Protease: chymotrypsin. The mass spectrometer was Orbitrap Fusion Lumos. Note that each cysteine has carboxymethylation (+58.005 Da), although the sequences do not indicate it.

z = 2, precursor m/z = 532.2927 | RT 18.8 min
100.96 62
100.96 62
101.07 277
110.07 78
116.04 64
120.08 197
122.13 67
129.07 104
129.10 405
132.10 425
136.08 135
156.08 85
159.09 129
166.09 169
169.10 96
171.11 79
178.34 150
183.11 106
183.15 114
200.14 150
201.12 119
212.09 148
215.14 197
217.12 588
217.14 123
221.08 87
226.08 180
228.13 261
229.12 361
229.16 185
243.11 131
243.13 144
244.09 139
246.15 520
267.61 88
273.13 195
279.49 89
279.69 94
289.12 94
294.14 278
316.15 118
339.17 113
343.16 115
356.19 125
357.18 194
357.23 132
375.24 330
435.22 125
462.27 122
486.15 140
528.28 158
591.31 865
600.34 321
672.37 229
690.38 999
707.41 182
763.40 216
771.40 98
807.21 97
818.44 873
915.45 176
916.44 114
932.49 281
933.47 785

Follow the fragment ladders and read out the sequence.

Since the precursor at m/z 532.2927 has charge 2+, its neutral mass is 1062.571 Da.

We read the b series from the N-terminus, starting from a proton (1.007):
b(n) 375.24: +374.23 = a stretch that the mass alone does not identify
b(n) 462.27: +87.03 = S
b(n) 591.31: +129.04 = E
b(n) 690.38: +99.07 = V
b(n) 818.44: +128.06 = Q
b(n) 932.49: +114.05 = N
Remaining mass between the last b ion and MH+ - H2O: 113.08 = L/I

Reading, N- to C-terminus: <374.23>SEVQNL (unresolved stretches are given as masses). Read L as L or I.

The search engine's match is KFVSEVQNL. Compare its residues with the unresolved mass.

374.23 Da is KFV, whose residues add up to 374.232.
Total: 1062.571 Da calculated, 1062.571 Da from the precursor.

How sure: near certain
Peak assignments: 132.10 is y1, 246.15 is y2, 375.24 is b3, 462.27 is b4, 591.31 is b5, 690.38 is b6, 818.44 is b7, 932.49 is b8, 228.13 is y2-18, 229.12 is y2-17, 356.19 is y3-18, 357.18 is y3-17, 357.23 is b3-18, 672.37 is b6-18, 915.45 is b8-17, 243.11 is internal QN, 316.15 is internal VSE, 101.07 is imm. Q, 120.08 is imm. F